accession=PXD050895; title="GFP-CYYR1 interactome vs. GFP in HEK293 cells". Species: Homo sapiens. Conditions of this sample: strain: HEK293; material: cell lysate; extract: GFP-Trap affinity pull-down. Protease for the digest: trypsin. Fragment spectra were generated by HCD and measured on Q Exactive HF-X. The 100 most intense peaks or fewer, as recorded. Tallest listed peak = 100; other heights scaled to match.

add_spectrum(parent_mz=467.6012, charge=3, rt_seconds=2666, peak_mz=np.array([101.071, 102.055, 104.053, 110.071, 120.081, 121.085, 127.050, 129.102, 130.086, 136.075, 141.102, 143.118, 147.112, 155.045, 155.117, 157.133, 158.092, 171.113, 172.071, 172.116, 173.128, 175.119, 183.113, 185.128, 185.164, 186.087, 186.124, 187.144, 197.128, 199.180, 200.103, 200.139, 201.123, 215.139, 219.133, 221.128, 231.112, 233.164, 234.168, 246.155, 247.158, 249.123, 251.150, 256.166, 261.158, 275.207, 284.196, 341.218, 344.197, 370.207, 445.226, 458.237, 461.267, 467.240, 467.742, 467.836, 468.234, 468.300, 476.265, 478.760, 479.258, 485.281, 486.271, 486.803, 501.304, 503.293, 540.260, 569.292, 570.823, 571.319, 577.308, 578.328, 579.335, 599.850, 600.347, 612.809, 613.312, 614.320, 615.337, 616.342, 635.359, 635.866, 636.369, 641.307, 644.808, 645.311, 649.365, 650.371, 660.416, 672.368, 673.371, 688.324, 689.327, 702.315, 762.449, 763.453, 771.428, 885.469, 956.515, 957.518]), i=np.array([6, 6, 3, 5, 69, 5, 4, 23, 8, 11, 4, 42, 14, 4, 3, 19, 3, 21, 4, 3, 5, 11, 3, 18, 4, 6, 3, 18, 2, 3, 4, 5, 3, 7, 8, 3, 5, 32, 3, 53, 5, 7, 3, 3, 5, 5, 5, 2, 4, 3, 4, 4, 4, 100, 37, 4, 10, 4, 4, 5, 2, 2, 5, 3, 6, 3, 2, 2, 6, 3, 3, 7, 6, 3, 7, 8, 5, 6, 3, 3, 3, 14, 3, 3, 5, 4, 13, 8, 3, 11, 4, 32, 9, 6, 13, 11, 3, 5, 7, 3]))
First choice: FIALANVGNPEKK (0.99)
Elemental formula: C64H105N17O18; Calculated mass: 1399.7823 Da; Mass error: -0.4 ppm; Bond coverage: 9 of 12; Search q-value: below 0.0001; Protein: CWF19-like protein 1 (CWF19L1, Q69YN2); Observed mass: 1399.782 Da
Annotation:
102.055 → imm. E
120.081 → imm. F
121.085 → imm. F 13C
129.102 → y1-H2O
130.086 → y1-NH3
147.112 → y1
233.164 → a2
234.168 → a2 13C
251.150 → y4^2+
256.166 → ALA internal
261.158 → b2
275.207 → y2
370.207 → ALAN internal
478.760 → y9^2+
479.258 → y9^2+ 13C
501.304 → y4
570.823 → y11^2+
571.319 → y11^2+ 13C
615.337 → y5
672.368 → y6
673.371 → y6 13C
771.428 → y7
885.469 → y8
956.515 → y9
957.518 → y9 13C
Looks chimeric with: AVLAGQFVK (2+), giving b2 171.113, b3 284.196, y5 578.328, y6 649.365, y7 762.449